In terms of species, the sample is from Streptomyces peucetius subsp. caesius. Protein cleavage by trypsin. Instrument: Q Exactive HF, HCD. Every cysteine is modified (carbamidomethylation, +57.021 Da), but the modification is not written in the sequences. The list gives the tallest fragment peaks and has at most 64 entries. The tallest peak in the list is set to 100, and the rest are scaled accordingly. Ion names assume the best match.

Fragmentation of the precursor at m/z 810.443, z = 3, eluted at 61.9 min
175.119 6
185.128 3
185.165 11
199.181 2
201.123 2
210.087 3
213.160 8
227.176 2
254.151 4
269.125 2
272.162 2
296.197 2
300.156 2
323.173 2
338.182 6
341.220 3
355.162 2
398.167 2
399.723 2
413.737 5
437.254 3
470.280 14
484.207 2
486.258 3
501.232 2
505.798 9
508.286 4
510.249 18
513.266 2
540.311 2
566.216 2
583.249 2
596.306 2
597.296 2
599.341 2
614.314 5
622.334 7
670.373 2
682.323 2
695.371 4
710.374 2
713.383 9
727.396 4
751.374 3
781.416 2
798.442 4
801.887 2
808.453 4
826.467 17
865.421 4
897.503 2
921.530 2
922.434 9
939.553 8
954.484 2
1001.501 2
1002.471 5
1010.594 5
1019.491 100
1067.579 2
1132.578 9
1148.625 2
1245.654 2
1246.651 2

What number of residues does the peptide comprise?
The peptide is 23 residues long.

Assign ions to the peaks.
175.119,y1
338.182,y2
437.254,y3
508.286,y4
622.334,y5
751.374,y6
865.421,y7
922.434,y8
1019.491,y9
510.249,y9^2+
1132.578,y10
1245.654,y11
710.374,y13^2+
213.160,b2
341.220,b3
513.266,b5
614.314,b6
713.383,b7
826.467,b8
939.553,b9
1010.594,b10
1002.471,y9-NH3
596.306,b6-H2O
597.296,b6-NH3
695.371,b7-H2O
808.453,b8-H2O
921.530,b9-H2O
185.165,a2
185.128,internal LA
199.181,internal IL-CO
201.123,internal TV
227.176,internal IL
254.151,internal LAS-H2O
269.125,internal PGN
272.162,internal LAS
398.167,internal PGNE
583.249,internal PGNENA
1246.651,y11 M+1

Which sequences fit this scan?
IVQGDTVILASSLIPGNENAVYR, probability 99%

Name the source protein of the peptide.
Ribonuclease J (rnj, A0ABY6IG02), residues 330 to 352.

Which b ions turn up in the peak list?
b2, b3, b5, b6, b7, b8, b9 and b10.

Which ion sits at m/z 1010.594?
m/z: 1010.594 | Ion: b10 | Description: the first 10 residues (IVQGDTVILA), charge 1+